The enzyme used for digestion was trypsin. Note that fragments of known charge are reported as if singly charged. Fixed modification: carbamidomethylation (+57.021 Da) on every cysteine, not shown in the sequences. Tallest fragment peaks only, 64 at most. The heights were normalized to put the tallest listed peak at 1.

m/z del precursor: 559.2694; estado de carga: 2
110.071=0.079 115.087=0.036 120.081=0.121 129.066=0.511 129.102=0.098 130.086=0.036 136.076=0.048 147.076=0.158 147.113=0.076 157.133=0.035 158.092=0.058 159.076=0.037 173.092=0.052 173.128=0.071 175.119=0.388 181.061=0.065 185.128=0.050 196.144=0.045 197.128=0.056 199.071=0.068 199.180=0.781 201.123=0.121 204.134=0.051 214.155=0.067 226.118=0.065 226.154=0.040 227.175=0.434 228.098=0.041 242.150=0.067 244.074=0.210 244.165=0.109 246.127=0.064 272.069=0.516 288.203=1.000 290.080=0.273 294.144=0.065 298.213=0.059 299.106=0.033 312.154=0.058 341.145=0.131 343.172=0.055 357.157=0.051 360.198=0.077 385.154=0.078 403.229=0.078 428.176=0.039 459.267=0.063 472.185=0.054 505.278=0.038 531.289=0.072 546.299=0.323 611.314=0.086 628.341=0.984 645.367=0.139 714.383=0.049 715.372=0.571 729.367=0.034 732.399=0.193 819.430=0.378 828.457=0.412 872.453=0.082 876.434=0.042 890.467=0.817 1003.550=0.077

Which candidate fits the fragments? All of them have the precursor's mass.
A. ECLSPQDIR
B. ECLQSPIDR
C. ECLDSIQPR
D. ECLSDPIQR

A, that is, ECLSPQDIR.

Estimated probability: 99%
Ion assignments: y2 at 288.203 | y5 at 628.341 | y6 at 715.372 | b2-H2O at 272.069 | y7 at 828.457 | y1 at 175.119 | b2 at 290.080 | PQD internal at 341.145 | LS internal at 201.123 | y5-NH3 at 611.314 | y3 at 403.229 | b3-H2O at 385.154 | y4 at 531.289 | LS-CO internal at 173.128 | PQ internal at 226.118 | y1-NH3 at 158.092 | b4-H2O at 472.185 | SPQD internal at 428.176